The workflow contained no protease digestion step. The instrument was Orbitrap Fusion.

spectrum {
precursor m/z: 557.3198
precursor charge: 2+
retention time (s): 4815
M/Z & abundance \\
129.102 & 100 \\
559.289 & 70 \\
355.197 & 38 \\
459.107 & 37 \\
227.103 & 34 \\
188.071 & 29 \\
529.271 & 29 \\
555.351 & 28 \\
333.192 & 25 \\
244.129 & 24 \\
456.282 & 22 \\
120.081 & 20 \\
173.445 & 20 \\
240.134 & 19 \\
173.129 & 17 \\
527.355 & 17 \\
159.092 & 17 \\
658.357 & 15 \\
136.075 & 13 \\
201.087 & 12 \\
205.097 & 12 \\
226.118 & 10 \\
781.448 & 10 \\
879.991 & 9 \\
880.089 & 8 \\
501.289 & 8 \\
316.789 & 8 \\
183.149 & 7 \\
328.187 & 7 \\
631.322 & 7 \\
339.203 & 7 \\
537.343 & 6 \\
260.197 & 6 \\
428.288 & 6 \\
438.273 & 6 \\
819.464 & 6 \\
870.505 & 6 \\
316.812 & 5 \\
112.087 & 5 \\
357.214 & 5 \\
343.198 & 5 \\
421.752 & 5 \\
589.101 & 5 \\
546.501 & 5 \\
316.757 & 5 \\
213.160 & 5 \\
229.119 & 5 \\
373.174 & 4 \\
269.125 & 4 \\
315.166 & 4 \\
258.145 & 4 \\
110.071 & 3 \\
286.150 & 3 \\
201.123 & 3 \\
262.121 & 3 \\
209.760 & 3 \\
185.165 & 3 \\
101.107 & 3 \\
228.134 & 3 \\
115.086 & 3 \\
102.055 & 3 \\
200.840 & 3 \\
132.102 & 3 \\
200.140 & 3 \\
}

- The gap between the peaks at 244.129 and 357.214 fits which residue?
  The separation is 113.085, consistent with leucine or isoleucine (L/I) at residue mass 113.084.

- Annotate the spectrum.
  a1+ at 101.11; immonium E at 102.06; immonium W at 159.09; y1+ at 205.10; b2-H2O+ at 226.12; b2-NH3+ at 227.10; b2+ at 244.13; internal DLV at 328.19; y2+ at 333.19; b3-H2O+ at 339.20; internal PEK at 355.20; b3+ at 357.21; a4+ at 428.29; b4-H2O+ at 438.27; b4+ at 456.28; a5+ at 527.36; b5-H2O+ at 537.34; b5+ at 555.35; y4+ at 559.29; y5+ at 658.36; b7+ at 781.45; y7+ at 870.51

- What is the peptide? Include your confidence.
  KDLVVPEKW
Est. probability: 0.99

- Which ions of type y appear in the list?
  y1, y2, y4, y5 and y7.

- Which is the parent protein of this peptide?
  Mitotic spindle assembly checkpoint protein MAD2A (MAD2L1, Q13257), residues 159 to 167.

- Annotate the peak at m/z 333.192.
  The ion y2+ accounts for m/z 333.192: the last 2 residues (KW), charge 1+.

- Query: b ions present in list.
  b2, b3, b4, b5 and b7.